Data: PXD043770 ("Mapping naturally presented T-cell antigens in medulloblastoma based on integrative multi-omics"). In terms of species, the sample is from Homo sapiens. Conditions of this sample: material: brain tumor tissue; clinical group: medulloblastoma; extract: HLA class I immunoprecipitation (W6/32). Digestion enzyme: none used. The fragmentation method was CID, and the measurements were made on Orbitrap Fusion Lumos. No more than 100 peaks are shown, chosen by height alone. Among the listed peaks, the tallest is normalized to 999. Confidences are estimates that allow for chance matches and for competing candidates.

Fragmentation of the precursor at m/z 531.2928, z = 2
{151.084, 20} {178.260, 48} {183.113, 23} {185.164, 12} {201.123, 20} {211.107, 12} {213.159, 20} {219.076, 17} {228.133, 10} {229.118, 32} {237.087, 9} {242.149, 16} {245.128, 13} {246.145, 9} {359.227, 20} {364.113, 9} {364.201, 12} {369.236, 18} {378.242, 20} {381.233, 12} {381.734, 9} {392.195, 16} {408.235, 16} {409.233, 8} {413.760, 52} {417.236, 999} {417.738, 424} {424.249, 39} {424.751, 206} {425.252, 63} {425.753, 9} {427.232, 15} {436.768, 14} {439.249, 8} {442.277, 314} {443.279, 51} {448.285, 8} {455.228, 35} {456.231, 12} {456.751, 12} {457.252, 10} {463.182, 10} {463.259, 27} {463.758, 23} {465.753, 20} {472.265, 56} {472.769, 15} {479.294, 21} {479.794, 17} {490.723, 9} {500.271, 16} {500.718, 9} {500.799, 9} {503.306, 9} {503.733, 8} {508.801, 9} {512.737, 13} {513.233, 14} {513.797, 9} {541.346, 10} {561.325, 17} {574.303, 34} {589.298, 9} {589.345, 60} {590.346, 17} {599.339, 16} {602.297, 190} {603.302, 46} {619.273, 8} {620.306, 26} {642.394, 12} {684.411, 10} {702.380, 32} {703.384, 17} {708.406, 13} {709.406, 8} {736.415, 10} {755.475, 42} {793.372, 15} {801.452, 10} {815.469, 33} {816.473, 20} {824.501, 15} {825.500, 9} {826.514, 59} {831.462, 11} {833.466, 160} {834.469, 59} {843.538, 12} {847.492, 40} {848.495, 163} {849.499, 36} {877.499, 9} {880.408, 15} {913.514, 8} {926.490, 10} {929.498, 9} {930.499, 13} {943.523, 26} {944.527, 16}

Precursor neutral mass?
The expression (m/z − 1.00728) × 2 evaluates to 1060.571 Da.

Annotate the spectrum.
* 201.12 = a2
* 211.11 = b2-H2O
* 229.12 = b2
* 245.13 = internal PF
* 392.20 = internal PFF
* 417.24 = y7^2+
* 417.74 = y7^2+ M+1
* 442.28 = y4
* 443.28 = y4 M+1
* 455.23 = b4-H2O
* 456.23 = b4-H2O M+1
* 472.27 = internal FPAR
* 589.35 = y5
* 590.35 = y5 M+1
* 602.30 = b5-H2O
* 603.30 = b5-H2O M+1
* 620.31 = b5
* 736.42 = y6
* 833.47 = y7
* 834.47 = y7 M+1
* 926.49 = b8-H2O

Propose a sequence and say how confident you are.
EVPFFPARV (99%)